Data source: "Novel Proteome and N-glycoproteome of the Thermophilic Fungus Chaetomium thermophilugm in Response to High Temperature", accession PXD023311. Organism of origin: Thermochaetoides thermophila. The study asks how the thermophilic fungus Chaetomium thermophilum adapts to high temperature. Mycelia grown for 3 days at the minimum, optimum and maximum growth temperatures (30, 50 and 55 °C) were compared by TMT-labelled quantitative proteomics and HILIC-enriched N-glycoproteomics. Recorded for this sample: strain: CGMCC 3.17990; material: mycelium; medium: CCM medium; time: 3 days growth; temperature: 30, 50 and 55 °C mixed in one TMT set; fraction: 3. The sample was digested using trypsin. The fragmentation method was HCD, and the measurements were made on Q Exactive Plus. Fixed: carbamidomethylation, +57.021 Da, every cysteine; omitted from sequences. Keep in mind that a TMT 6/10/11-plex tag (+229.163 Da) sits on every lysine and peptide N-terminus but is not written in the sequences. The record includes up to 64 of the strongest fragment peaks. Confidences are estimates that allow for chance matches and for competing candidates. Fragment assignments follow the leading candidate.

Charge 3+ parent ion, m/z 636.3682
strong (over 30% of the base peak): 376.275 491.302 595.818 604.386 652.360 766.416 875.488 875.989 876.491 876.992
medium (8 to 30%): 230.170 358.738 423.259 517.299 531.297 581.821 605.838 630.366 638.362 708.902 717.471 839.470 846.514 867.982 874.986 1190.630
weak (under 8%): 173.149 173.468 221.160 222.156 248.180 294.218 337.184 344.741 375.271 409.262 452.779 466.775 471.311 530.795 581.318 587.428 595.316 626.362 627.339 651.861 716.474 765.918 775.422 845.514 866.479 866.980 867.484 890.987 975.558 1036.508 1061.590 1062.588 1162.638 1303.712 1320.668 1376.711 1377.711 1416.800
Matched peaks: 376.275 y1, 491.302 y2, 604.386 y3, 717.471 y4, 846.514 y5, 975.558 y6, 1062.588 y7, 1320.668 y9, 587.428 b1, 294.218 b1^2, 716.474 b2, 358.738 b2^2, 845.514 b3, 423.259 b3^2, 466.775 b4^2, 1061.590 b5, 531.297 b5^2, 1190.630 b6, 595.818 b6^2, 1303.712 b7, 652.360 b7^2, 1416.800 b8, 708.902 b8^2, 766.416 b9^2, 1162.638 a6, 630.366 p-18^3, 230.170 whole tag
Matches:
#1 KEESEEILDK: almost certain
Modified residues: only the fixed ones; Formula: C75[13C]12H146N15[15N]3O28; Bonds covered: 9 of 9; Species: Chaetomium thermophilum; Measured neutral mass: 1906.083 Da